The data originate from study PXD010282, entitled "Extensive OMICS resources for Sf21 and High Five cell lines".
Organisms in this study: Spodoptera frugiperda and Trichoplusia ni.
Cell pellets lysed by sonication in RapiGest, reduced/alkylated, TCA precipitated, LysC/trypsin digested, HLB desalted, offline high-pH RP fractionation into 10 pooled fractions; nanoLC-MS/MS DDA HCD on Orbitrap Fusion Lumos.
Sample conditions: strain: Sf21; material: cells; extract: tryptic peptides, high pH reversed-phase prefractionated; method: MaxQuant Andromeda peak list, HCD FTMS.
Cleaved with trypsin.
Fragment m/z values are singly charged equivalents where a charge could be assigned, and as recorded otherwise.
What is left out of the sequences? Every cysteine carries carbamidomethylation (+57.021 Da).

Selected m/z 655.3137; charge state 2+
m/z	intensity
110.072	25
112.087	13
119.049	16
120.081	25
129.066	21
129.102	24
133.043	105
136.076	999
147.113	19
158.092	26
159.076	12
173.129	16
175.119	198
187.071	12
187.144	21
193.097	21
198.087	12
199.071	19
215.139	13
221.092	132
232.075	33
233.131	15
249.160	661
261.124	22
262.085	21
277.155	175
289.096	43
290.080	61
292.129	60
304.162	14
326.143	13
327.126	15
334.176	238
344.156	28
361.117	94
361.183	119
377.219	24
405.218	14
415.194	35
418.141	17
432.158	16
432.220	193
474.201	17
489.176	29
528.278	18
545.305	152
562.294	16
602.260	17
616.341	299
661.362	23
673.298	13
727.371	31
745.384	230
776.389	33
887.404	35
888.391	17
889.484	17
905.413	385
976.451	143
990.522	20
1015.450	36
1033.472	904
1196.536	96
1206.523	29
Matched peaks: 112.087 (Imm-R-NH3); 129.066 (int GA); 133.043 (Imm-C(cam)); 136.076 (Imm-Y); 158.092 (y1-NH3); 159.076 (int GE-CO); 175.119 (y1); 187.071 (int GE); 193.097 (int YG-CO); 221.092 (int YG); 232.075 (int AC); 249.160 (a2); 262.085 (int CE-CO); 277.155 (b2); 289.096 (int GAC); 290.080 (int CE); 292.129 (int YGA); 304.162 (y2); 334.176 (b3); 344.156 (y3-NH3); 361.117 (int ACE); 361.183 (y3); 377.219 (a4); 405.218 (b4); 415.194 (y4-NH3); 418.141 (int GACE); 432.220 (y4); 474.201 (int CEAL); 528.278 (y5-NH3); 545.305 (y5); 616.341 (y6); 727.371 (y7-H2O); 745.384 (y7); 887.404 (y8-H2O); 888.391 (y8-NH3); 905.413 (y8); 976.451 (y9); 1033.472 (y10); 1196.536 (y11)
Best candidate: LYGACEALAGER
Match confidence: 99%
Competing matches: n/a
PTMs: only the fixed ones
Error: -0.3 ppm
Matched intensity: 92%
Bond coverage: 11 of 11
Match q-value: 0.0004
Residues the ladder does not order: none